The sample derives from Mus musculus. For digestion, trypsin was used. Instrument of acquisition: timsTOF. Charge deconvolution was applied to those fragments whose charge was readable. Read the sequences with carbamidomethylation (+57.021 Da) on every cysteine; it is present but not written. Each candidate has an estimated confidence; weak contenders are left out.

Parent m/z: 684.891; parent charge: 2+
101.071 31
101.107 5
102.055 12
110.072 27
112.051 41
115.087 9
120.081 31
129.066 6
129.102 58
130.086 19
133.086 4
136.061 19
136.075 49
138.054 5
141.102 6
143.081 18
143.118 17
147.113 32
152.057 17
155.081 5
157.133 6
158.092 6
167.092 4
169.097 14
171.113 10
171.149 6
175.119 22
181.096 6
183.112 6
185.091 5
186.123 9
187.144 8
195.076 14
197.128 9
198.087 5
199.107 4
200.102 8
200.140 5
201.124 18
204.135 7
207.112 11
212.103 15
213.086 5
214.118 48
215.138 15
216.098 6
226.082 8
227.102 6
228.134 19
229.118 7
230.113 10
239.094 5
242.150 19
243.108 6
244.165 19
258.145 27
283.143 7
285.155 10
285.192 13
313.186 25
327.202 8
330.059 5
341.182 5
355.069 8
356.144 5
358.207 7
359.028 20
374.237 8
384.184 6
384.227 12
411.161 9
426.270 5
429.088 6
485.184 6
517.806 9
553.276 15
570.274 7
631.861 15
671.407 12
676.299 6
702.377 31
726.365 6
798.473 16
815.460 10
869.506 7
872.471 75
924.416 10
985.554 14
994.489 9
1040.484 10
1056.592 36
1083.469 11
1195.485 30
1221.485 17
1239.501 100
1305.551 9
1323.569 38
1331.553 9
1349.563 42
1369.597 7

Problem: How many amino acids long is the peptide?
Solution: The peptide has 13 residues.

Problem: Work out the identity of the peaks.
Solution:
147.11,y1
872.47,y7
985.55,y8
1056.59,y9
143.08,b2
214.12,b3
313.19,b4
384.23,b5
129.10,y1-H2O
130.09,y1-NH3
115.09,a2
186.12,a3
285.19,a4
101.11,Imm-K
102.06,Imm-E

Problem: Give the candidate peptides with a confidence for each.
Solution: AAAVALPEEELKK (confidence 99%)

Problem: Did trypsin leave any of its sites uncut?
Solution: 1: after K12.